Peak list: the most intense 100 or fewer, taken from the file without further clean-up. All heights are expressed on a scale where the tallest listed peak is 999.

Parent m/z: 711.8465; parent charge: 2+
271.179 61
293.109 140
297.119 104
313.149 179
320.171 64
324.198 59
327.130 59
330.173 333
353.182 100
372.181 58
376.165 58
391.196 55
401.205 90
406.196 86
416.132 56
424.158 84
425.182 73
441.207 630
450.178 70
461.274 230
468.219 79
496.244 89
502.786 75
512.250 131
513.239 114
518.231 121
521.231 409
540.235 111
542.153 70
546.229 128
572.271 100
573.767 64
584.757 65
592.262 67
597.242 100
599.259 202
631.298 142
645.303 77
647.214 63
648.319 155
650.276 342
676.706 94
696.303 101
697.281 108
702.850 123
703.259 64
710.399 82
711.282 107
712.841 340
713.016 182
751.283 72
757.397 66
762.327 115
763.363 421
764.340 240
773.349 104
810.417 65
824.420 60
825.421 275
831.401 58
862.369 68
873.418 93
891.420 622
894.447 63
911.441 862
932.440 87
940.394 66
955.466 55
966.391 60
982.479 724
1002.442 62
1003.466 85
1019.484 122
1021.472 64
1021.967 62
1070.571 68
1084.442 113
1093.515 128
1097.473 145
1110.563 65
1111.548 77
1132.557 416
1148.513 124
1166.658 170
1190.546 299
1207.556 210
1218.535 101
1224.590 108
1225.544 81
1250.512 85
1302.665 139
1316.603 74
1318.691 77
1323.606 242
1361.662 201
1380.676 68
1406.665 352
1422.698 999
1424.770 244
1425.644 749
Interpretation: (+26)-TANQASDTFSGIGK, fairly high, 90%
Modifications: an acetaldehyde adduct on the N-terminus
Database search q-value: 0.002
Protein: Adipogenesis regulatory factor (ADIRF, Q15847)
Order not shown by the fragments: D7-F9, S10-K14
Annotation: 461.27 y5, 824.42 y8 +DTF, 911.44 y9 +S, 982.48 y10 +A, 1110.56 y11 +Q, 1224.59 y12 +N, 648.32 y13++ +A, 313.15 b3 +(+26)-TAN, 441.21 b4 +Q, 512.25 b5 +A, 1093.52 y11-NH3, 1207.56 y12-NH3, 696.30 b7-H2O, 697.28 b7-NH3, 702.85 p-H2O++, 1422.70 p

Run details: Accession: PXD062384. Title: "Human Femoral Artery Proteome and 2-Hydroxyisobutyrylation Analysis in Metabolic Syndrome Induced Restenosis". The sample material stems from Homo sapiens. The enzyme used for digestion was trypsin. Acquisition instrument: timsTOF Pro. These are deconvoluted peaks, so an ion of higher charge, the precursor included, can appear at its 1+ m/z.